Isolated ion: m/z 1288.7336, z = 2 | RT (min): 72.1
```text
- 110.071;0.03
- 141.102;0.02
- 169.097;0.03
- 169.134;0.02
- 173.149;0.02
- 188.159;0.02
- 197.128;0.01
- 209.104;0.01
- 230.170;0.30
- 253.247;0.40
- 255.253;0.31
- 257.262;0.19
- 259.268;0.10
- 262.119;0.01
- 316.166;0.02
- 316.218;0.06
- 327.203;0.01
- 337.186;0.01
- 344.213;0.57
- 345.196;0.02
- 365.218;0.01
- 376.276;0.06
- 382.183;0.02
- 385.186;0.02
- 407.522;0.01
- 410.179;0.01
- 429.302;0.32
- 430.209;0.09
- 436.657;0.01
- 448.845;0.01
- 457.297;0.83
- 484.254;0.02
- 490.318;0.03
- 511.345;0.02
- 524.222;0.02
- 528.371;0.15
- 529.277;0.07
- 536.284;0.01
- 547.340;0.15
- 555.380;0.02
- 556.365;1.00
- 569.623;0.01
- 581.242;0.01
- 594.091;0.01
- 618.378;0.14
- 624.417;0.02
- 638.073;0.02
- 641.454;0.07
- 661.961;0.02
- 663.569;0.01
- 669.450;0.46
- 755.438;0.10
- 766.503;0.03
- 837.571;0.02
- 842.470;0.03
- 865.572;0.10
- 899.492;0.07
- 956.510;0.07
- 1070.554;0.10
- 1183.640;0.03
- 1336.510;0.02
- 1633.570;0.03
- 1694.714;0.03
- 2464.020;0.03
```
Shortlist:
- (tmt)-NLVLPVPAFNVINGGSHAGNK(tmt) (99%)
Mods: a TMT 6/10/11-plex tag on the N-terminus and a TMT 6/10/11-plex tag on K21; Chemical formula: C111[13C]8H192N30[15N]2O31; Monoisotopic mass: 2575.4640 Da; Share of listed intensity explained: 77%; Protein match: phosphopyruvate hydratase (KIW84_031434, A0A9D4XT24); Location: 147-167; Species: Pisum sativum; Observed mass: 2575.453 Da; Order taken from the database: P7-V11
Interpreted peaks: b3 at 556.365; b2 at 457.297; b1 at 344.213; b4 at 669.450; a2 at 429.302; cleaved tag at 230.170; a3 at 528.371; y3 at 547.340; y4 at 618.378; y5 at 755.438; y9 at 1070.554; b6 at 865.572; internal PAFN at 430.209; y8 at 956.510; y7 at 899.492; internal PAFNV at 529.277; a4 at 641.454; y1 at 376.276; a1 at 316.218; imm(H) at 110.071; internal PA at 169.097; y2 at 490.318; b5 at 766.503; y6 at 842.470; y10 at 1183.640; internal PAF at 316.166; a6 at 837.571; internal PA-CO at 141.102; internal PV-CO at 169.134; internal PVPA at 365.218; internal FN at 262.119; internal NVI at 327.203; internal HA at 209.104; internal PV at 197.128

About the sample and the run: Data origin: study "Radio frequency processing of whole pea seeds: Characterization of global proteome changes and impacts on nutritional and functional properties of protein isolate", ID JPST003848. The origin of the sample is Lathyrus oleraceus subsp. oleraceus. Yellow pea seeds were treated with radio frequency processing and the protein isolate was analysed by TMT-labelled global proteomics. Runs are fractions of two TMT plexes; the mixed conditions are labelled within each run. Sample details: material: seed protein isolate. Enzymatic digestion was performed using trypsin. Spectrometer: Q Exactive.